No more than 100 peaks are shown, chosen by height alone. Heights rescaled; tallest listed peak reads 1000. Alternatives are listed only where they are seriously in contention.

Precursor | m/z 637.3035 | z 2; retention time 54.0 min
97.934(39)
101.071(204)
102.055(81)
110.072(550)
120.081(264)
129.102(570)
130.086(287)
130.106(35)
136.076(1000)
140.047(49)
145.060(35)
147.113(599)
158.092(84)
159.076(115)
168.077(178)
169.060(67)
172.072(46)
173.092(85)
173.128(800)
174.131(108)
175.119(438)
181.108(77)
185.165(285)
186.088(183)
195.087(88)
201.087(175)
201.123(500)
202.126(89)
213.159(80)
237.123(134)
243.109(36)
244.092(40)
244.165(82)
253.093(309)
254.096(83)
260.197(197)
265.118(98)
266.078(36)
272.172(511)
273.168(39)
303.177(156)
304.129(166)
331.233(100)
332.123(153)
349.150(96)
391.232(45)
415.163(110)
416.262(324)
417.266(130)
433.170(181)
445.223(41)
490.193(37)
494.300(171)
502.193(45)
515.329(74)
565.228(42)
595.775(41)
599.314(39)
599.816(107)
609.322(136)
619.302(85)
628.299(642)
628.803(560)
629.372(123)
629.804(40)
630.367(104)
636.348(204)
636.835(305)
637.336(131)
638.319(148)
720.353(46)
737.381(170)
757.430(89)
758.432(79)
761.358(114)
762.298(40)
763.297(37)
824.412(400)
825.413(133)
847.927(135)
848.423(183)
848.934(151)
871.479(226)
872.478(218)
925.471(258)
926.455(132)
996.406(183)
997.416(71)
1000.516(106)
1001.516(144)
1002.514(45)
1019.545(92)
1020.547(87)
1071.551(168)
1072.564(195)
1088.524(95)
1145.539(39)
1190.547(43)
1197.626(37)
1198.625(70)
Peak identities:
y1	147.113
y2	260.197
y3	331.233
y4	494.300
y5	609.322
y6	737.381
y7	824.412
y8	925.471
y9	1088.524
y10	1145.539
b2	186.088
b3	349.150
y1-H2O	129.102
y1-NH3	130.086
y6-NH3	720.353
b2-H2O	168.077
b2-NH3	169.060
b3-NH3	332.123
b4-NH3	433.170
b7-H2O	762.298
b9-H2O	996.406
a1	101.071
a2	158.092
p-H2O^2	628.299
imm Y	136.076
y1-H2O iso1	130.106
p-H2O^2 iso1	628.803
b7-H2O iso1	763.297
y7 iso1	825.413
b9-H2O iso1	997.416
Likeliest peptide: QGYTSQDYAIK
ID confidence: 0.90
Lower-ranked matches: none found
PTMs: none | Theoretical neutral mass: 1272.5986 Da | Bonds covered: 10 of 10
Probable second peptide in the scan: SLAENQNVLQR (2+, m/z 636.34): y1 175.119, b2 201.123, y2 303.177, y3 416.262, y4 515.329, y5 629.372, y6 757.430, y8 1000.516, y9 1071.551

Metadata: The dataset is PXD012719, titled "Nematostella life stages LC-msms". The sample is from Nematostella vectensis. Proteins were proteolysed with trypsin. Instrument: Q Exactive, HCD.